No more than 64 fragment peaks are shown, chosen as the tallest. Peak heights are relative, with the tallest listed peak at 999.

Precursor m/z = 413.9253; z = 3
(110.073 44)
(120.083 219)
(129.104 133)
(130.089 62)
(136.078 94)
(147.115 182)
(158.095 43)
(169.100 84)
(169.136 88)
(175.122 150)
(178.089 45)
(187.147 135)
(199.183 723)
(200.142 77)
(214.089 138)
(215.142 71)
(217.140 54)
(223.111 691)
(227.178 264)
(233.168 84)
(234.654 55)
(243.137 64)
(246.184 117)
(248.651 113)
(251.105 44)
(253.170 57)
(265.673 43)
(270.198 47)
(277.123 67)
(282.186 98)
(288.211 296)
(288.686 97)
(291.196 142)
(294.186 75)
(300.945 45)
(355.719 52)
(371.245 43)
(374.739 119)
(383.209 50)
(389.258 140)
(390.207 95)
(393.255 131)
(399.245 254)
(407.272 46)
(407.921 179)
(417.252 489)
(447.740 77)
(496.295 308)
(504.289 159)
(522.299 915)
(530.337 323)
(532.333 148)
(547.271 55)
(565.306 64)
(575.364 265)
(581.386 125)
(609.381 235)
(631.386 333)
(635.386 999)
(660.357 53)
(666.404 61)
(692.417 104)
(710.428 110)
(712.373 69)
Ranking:
#1 LREPLTIEIR, 0.99
Mods: none
Calculated mass: 1238.7347 Da
Error: +15.6 ppm
Explained intensity: 28%
Bonds covered: 7 of 9
Protein match: DNA ligase (ligA, A0A1D2LXL3)
Location: 155-164
Assignments: {"175.12": "y1", "417.25": "y3", "530.34": "y4", "265.67": "y4(2+)", "631.39": "y5", "270.20": "b2", "399.25": "b3", "496.30": "b4", "248.65": "b4(2+)", "609.38": "b5", "710.43": "b6", "355.72": "b6(2+)", "158.10": "y1-NH3", "253.17": "b2-NH3", "692.42": "b6-H2O", "371.25": "a3", "581.39": "a5", "407.92": "p-H2O(3+)", "383.21": "internal-REP"}

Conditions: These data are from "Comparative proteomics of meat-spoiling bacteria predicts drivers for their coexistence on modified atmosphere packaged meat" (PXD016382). The sample: material: bacterial cells; medium: meat simulation medium; time: exponential growth phase. Digestion: trypsin. These are HCD spectra acquired on Q Exactive HF-X.